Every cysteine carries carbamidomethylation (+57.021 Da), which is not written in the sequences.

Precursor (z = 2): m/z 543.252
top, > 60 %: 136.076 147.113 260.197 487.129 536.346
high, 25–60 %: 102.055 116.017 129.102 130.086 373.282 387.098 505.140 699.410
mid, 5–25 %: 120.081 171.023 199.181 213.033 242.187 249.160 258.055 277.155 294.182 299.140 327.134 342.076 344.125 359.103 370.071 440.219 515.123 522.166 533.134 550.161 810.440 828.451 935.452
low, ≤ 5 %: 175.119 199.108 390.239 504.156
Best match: CN(-nh3)EYYLLK (90%)
PTMs: ammonia loss on N2 | Formula: C50H72N10O15S | Calculated monoisotopic mass: 1084.4899 Da | Share of listed intensity explained: 74% | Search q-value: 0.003 | From protein: Coagulation factor XIII B chain (F13b, Q07968)
Fragment annotation: y1 at 147.11, y2 at 260.20, y3 at 373.28, y4 at 536.35, y5 at 699.41, y6 at 828.45, b2 at 258.06, b3 at 387.10, b4 at 550.16, y1-18 at 129.10, y1-17 at 130.09, y2-18 at 242.19, y6-18 at 810.44, b3-17 at 370.07, b4-17 at 533.13, a3 at 359.10, a4 at 522.17, internal YL-28 at 249.16, internal YL at 277.16, internal YY-28 at 299.14, internal YY at 327.13, internal YLL at 390.24, internal YYL at 440.22, imm(E) at 102.06, imm(Y) at 136.08

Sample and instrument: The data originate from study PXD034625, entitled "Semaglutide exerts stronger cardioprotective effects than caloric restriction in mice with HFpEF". The sample was taken from Mus musculus. Recorded for this sample: material: blood plasma. Enzyme: trypsin. Fragmentation by HCD.